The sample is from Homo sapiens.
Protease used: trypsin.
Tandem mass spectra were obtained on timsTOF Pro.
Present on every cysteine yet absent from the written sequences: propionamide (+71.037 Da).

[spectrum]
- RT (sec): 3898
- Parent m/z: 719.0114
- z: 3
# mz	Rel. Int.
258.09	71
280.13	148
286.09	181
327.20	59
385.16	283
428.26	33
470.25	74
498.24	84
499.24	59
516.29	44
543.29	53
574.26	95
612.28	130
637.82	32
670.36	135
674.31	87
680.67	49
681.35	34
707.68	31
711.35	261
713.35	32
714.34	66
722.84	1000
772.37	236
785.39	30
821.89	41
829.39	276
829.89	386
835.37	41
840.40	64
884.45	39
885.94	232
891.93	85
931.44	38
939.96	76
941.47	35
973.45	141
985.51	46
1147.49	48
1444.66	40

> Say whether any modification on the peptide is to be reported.
Yes. Modification(s): cyclisation to pyroglutamate on the N-terminus.

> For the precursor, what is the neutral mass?
Taking the proton mass 1.00728 off the m/z and then multiplying by 3 gives 2154.012 Da.

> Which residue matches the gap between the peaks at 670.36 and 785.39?
Here the gap is 115.03, a match for aspartate (D) with its residue mass of 115.03.

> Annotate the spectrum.
722.84: y12++ | 829.89: y14++ isotope | 385.16: b3 | 829.39: y14++ | 711.35: b6 | 772.37: y13++ | 885.94: y15++ | 286.09: b2 | 973.45: y8 | 670.36: y5 | 612.28: b5 | 574.26: y9++ | 674.31: y11++ | 498.24: b4 | 258.09: a2 | 327.20: int VIN | 1147.49: y9 | 1444.66: y12 | 785.39: y6

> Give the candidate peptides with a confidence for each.
[Gln->pyro-Glu]-QCVINVPSLCGMDHTEKR
How sure: 0.99